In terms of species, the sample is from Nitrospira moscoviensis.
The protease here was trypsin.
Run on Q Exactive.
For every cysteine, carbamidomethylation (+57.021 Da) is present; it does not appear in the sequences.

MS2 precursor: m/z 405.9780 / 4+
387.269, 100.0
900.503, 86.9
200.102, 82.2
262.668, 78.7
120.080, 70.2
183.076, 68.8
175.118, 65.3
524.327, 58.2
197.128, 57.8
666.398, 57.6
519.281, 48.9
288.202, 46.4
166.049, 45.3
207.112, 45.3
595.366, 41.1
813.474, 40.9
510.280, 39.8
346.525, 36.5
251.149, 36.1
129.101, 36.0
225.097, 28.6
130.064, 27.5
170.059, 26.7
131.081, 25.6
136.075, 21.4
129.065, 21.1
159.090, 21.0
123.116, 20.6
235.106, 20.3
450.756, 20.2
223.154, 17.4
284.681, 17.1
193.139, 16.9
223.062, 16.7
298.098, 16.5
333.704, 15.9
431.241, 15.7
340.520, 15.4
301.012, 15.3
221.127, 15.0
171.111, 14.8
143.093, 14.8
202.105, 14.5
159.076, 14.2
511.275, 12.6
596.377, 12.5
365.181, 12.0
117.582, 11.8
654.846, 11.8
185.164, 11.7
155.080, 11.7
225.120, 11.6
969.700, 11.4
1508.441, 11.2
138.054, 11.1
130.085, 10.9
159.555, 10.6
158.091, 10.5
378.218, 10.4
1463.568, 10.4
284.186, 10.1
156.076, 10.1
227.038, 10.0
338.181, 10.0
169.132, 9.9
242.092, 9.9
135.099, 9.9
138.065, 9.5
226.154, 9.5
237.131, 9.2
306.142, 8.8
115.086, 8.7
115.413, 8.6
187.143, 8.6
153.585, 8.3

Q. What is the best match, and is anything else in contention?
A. AQIGTLHSFAAHVLR - 0.99

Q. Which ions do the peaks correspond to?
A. 175.12: y1, 288.20: y2, 387.27: y3, 524.33: y4, 262.67: y4++, 595.37: y5, 666.40: y6, 333.70: y6++, 813.47: y7, 900.50: y8, 450.76: y8++, 519.28: y9++, 346.53: y9+++, 200.10: b2, 158.09: y1-NH3, 510.28: y9-H2O++, 183.08: b2-NH3, 131.08: internal GT-CO, 159.08: internal GT, 171.11: internal IG, 207.11: internal SF-CO, 223.15: internal LH-CO, 225.10: internal HS, 235.11: internal SF, 237.13: internal HV, 251.15: internal LH, 306.14: internal SFA, 338.18: internal LHS, 120.08: imm(F)

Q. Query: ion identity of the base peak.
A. mz=387.269; ion=y3; description=the last 3 residues (VLR), charge 1+

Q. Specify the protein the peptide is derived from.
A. DNA 3'-5' helicase (NITMOv2_2264, A0A0K2GCJ6), residues 127 to 141.

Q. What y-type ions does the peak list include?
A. y1, y2, y3, y4, y5, y6, y7, y8 and y9.